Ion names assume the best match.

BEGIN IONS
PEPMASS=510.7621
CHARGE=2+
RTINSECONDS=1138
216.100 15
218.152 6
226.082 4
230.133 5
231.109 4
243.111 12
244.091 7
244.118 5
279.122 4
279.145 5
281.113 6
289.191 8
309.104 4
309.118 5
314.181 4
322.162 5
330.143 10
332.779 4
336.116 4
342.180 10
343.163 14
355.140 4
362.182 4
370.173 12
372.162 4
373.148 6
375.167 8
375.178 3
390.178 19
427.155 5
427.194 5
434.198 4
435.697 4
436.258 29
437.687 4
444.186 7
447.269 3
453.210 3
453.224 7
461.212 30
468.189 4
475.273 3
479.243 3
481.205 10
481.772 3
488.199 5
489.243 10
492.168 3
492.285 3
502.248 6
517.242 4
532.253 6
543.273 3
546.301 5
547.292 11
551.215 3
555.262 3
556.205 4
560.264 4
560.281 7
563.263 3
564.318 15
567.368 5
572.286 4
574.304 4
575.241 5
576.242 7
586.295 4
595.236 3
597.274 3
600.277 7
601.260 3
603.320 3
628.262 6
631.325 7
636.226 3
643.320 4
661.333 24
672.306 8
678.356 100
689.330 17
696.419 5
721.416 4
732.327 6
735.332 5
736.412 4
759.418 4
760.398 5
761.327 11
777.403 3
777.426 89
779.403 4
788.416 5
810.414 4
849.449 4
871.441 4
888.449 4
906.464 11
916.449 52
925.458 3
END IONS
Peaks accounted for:
m/z 218.152: y2 +AK
m/z 289.191: y3 +A
m/z 436.258: y4 +F
m/z 564.318: y5 +Q
m/z 678.356: y6 +N
m/z 777.426: y7 +V
m/z 906.464: y8 +E
m/z 244.091: b2 +NE
m/z 343.163: b3 +V
m/z 732.327: b6 +NQF
m/z 547.292: y5-NH3
m/z 661.333: y6-NH3
m/z 760.398: y7-NH3
m/z 888.449: y8-H2O
m/z 226.082: b2-H2O
m/z 216.100: a2
m/z 502.248: parent-NH3 2+
m/z 243.111: internal-NQ
m/z 342.180: internal-VNQ
m/z 390.178: internal-NQF
m/z 461.212: internal-NQFA
m/z 489.243: internal-VNQF
Likeliest peptide: NEVNQFAAK
Estimated confidence: high
Not ruled out: none in contention
Mods: none | Chemical formula: C44H69N13O15 | Matched intensity: 50% | Bond coverage: 7 of 8 | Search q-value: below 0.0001 | Observed mass: 1019.510 Da

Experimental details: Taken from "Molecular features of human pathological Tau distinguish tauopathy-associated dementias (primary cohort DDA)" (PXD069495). Sample species: Homo sapiens. Sample details: material: cerebral cortex; clinical group: chronic traumatic encephalopathy; extract: sarkosyl-insoluble fraction. The digest was prepared with trypsin. Spectra from timsTOF Pro.